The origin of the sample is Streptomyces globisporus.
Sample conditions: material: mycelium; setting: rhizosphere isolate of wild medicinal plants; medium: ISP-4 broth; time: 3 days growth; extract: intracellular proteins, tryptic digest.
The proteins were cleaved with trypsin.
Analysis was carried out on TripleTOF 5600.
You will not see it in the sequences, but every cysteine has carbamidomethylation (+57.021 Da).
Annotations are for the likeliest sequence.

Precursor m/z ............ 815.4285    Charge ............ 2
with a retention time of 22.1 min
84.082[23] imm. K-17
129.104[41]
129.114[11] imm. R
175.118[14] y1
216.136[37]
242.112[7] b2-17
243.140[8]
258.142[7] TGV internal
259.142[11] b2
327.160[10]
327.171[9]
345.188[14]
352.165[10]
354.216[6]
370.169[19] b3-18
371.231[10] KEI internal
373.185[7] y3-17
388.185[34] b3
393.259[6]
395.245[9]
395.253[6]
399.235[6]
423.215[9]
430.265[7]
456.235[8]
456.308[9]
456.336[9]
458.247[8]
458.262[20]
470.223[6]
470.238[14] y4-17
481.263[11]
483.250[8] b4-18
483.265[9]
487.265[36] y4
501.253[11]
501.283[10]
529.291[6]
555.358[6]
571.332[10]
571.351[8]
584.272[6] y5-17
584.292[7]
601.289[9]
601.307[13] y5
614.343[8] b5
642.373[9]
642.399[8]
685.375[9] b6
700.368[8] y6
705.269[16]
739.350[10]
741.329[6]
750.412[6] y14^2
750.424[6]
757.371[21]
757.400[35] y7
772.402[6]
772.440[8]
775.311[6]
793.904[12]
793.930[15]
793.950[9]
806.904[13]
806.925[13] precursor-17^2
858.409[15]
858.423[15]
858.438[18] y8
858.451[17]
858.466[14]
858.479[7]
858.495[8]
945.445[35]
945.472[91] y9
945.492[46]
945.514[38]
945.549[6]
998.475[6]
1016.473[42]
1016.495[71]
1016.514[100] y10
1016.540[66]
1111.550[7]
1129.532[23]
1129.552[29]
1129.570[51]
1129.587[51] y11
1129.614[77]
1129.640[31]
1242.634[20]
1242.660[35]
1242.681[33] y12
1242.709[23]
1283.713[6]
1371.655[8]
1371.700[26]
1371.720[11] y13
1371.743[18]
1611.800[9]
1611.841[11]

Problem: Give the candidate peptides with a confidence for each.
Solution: (+43.01)-SKEILASTGVNPNTR, probability 85%; or another sequence or form, probability 15%

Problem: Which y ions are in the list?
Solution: y1, y4, y5, y6, y7, y8, y9, y10, y11, y12, y13 and y14.

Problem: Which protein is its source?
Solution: Small ribosomal subunit protein uS13 (rpsM, A0ABM9GRA0), residues 30 to 44.

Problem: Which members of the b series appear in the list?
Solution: b2, b3, b5 and b6.

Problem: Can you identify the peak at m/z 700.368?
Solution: The signal at m/z 700.368 corresponds to y6, namely the last 6 residues (VNPNTR), charge 1+.